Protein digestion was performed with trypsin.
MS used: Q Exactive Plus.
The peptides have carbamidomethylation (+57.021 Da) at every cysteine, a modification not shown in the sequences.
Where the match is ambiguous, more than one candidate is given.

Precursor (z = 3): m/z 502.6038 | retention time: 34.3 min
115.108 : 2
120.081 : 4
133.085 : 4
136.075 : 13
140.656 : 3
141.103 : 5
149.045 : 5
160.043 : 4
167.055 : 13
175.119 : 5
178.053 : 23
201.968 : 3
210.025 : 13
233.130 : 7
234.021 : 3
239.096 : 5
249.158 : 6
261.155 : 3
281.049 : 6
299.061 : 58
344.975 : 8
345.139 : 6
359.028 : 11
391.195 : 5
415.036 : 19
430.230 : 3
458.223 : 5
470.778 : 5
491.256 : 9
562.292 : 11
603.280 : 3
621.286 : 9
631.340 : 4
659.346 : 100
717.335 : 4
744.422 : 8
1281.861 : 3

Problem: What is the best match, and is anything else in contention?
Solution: TENLYILPASQTR, probability 99%

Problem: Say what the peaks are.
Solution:
- imm. Y, 136.075
- y1, 175.119
- b3, 345.139
- internal NLY, 391.195
- a4, 430.230
- b4, 458.223
- y4, 491.256
- y5, 562.292
- b5-H2O, 603.280
- b5, 621.286
- y6, 659.346

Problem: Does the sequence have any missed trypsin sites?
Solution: The peptide contains none.

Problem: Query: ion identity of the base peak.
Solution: What appears at m/z 659.346 is y6, namely the last 6 residues (PASQTR), charge 1+.

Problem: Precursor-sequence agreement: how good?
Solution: A theoretical m/z of 502.6035 puts the error at +0.7 ppm.

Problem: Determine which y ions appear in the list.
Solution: y1, y4, y5 and y6.